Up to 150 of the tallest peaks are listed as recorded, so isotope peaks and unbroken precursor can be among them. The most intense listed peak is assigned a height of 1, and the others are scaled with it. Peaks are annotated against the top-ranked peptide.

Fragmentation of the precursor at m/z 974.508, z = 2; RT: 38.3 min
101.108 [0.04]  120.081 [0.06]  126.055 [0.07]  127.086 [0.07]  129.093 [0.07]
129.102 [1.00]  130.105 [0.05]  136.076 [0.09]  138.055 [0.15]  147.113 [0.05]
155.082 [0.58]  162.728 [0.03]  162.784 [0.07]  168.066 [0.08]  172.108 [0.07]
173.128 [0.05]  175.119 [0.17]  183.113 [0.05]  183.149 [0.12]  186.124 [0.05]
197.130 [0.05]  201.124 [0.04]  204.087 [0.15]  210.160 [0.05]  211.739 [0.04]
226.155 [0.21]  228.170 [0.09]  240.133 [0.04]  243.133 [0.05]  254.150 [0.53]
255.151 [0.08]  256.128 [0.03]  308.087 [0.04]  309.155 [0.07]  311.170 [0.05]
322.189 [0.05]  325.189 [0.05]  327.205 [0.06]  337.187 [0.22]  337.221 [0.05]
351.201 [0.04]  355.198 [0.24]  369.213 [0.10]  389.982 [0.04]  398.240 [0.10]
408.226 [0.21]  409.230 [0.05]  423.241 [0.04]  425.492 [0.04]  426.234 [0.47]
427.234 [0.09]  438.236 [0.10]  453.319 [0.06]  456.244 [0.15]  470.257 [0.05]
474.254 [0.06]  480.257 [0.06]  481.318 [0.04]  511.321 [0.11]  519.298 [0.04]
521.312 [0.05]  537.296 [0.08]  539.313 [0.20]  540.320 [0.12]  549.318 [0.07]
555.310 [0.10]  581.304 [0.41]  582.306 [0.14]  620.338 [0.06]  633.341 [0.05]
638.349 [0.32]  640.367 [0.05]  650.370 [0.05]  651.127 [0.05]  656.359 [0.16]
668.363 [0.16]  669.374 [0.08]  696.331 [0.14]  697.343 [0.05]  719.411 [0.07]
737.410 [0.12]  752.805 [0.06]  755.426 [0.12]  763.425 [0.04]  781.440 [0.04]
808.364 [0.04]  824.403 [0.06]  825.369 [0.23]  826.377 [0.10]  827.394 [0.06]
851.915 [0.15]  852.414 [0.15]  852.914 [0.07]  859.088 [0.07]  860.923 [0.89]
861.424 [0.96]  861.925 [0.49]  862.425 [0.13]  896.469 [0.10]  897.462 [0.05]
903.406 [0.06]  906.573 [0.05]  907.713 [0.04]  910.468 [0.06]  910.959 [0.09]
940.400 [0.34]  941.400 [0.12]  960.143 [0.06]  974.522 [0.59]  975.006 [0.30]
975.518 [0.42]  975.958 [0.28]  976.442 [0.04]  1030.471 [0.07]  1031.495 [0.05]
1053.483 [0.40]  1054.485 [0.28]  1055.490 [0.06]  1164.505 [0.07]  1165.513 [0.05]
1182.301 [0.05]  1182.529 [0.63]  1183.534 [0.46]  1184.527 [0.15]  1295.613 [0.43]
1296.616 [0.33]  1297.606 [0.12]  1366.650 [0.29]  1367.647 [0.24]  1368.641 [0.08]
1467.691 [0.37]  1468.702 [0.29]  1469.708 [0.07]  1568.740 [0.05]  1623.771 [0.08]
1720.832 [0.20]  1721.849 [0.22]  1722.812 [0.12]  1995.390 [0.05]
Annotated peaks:
a1: 101.108
F immonium: 120.081
y1: 175.119
b2-18: 210.160
b2: 228.170
VPG internal: 254.150
VPG internal iso1: 255.151
y2: 322.189
PGVT internal: 355.198
y3: 423.241
PGVTA internal: 426.234
PGVTA internal iso1: 427.234
a5: 453.319
y4: 480.257
b5: 481.318
y5: 581.304
y5 iso1: 582.306
y6: 696.331
y7: 825.369
y7 iso1: 826.377
y16-18^2: 851.915
y16-18^2 iso1: 852.414
y16-18^2 iso2: 852.914
y16^2: 860.923
y16^2 iso1: 861.424
y16^2 iso2: 861.925
y16^2 iso3: 862.425
y17^2: 910.468
y8: 940.400
y8 iso1: 941.400
y9: 1053.483
y9 iso1: 1054.485
y9 iso2: 1055.490
y10-18: 1164.505
y10-18 iso1: 1165.513
y10: 1182.529
y10 iso1: 1183.534
y11: 1295.613
y11 iso1: 1296.616
y12: 1366.650
y12 iso1: 1367.647
y12 iso2: 1368.641
y13: 1467.691
y13 iso1: 1468.702
y13 iso2: 1469.708
y15: 1623.771
y16: 1720.832
y16 iso1: 1721.849
Best candidate: KVPGVTAIELDEDTGTFR, probability 99%
Modifications: none
Bond coverage: 16 of 17
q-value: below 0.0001
Protein match: RNA-binding protein FXR1 (FXR1, P51114)
Residues the ladder does not order: G4-V5

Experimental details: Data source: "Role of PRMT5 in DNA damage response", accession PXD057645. Species: Homo sapiens. Enzymatic digestion was performed using trypsin. Tandem mass spectra were obtained on Orbitrap Exploris 240 by means of HCD fragmentation.